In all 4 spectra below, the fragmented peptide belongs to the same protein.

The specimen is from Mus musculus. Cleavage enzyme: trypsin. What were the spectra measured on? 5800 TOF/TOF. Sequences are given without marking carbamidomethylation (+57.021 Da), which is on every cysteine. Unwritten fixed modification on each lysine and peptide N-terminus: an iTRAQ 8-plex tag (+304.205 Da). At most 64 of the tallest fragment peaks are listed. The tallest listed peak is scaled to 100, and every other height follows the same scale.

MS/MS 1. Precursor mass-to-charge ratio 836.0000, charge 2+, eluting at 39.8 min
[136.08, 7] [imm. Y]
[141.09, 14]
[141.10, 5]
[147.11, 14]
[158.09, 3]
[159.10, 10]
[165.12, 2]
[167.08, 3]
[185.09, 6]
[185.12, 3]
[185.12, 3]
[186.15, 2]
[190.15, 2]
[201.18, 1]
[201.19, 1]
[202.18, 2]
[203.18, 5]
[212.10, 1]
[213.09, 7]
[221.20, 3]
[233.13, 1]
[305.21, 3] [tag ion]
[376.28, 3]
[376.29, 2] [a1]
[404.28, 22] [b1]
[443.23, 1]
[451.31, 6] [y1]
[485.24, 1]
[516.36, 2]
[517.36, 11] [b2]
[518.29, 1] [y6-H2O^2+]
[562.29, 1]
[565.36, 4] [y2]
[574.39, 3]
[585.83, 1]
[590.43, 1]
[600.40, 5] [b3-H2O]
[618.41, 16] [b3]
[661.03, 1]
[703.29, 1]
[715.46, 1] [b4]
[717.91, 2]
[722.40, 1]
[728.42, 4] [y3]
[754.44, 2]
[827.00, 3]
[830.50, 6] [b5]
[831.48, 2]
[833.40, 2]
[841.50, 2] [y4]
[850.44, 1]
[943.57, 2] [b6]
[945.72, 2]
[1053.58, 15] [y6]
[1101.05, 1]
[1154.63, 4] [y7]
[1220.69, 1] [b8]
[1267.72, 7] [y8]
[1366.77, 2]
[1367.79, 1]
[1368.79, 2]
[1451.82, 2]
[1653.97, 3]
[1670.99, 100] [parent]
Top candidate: VLTPDLYNK
Probability: 99%
Alternatives: nothing close

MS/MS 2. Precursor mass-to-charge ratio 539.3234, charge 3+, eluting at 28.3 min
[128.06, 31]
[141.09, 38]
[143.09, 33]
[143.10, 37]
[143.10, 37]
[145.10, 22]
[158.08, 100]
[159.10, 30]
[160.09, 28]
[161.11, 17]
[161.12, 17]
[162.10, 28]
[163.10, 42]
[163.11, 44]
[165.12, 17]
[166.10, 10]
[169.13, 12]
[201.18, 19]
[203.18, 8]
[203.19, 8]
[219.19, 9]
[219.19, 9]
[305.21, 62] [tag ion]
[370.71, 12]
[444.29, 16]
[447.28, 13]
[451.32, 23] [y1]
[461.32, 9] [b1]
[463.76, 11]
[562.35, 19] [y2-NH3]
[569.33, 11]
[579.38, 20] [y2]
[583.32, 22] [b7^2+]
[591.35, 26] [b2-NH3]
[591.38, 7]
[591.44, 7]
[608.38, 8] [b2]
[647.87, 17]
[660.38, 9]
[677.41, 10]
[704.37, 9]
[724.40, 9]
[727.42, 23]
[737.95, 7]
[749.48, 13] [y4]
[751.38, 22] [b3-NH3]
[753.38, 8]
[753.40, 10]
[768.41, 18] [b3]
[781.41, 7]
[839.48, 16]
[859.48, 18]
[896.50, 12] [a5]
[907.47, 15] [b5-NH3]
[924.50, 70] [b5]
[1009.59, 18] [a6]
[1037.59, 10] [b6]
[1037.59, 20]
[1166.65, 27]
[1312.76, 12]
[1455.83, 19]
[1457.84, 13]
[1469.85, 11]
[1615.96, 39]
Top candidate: RFCVGLQK
Probability: 99%
Alternatives: nothing close

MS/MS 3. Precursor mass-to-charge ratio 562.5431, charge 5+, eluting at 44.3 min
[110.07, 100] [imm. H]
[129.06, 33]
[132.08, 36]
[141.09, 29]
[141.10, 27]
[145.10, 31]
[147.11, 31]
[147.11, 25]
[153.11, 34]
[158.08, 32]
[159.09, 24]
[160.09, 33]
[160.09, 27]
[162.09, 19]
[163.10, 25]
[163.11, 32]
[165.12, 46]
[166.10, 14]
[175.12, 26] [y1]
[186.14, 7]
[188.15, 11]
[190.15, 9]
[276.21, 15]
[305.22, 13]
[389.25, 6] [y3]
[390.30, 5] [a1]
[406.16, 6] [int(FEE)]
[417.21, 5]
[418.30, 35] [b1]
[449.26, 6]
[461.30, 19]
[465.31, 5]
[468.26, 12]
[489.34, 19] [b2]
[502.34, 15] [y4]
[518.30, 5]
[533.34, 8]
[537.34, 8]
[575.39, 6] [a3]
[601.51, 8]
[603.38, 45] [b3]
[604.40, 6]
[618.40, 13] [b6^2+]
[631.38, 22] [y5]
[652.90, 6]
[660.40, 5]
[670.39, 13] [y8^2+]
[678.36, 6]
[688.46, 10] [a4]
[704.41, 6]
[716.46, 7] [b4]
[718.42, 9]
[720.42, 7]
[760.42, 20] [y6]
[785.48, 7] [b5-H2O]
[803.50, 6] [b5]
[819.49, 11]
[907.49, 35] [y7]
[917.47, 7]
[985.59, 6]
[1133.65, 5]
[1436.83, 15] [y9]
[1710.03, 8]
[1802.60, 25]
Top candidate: LANLSKHPKFEEILTR
Probability: 99%
Alternatives: nothing close

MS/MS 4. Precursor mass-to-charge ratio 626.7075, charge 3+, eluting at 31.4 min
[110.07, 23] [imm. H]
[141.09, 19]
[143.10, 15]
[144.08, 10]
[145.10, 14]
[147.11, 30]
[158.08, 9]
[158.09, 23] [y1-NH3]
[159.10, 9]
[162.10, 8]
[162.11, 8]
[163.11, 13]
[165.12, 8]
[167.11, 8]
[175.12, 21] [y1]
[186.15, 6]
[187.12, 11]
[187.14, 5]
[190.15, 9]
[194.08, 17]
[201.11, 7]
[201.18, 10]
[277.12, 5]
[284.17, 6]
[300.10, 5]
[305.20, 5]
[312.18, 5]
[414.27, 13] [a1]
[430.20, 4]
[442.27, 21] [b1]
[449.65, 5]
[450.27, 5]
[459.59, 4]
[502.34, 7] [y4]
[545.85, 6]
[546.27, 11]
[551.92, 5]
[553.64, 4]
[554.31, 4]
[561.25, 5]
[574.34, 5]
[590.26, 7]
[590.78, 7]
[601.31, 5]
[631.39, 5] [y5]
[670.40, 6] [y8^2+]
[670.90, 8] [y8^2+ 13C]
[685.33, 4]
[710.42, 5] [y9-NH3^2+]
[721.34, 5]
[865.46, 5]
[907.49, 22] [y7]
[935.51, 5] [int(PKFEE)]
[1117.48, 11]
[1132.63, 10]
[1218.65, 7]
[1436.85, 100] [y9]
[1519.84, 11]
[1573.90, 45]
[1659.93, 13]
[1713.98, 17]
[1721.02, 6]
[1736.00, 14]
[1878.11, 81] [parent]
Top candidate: HPKFEEILTR
Probability: 99%
Alternatives: nothing close

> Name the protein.
Creatine kinase M-type (Ckm, P07310).

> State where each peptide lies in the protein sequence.
VLTPDLYNK (33-41), RFCVGLQK (252-259), LANLSKHPKFEEILTR (299-314), HPKFEEILTR (305-314).

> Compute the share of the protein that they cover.
They cover 33 of 381 residues (9%).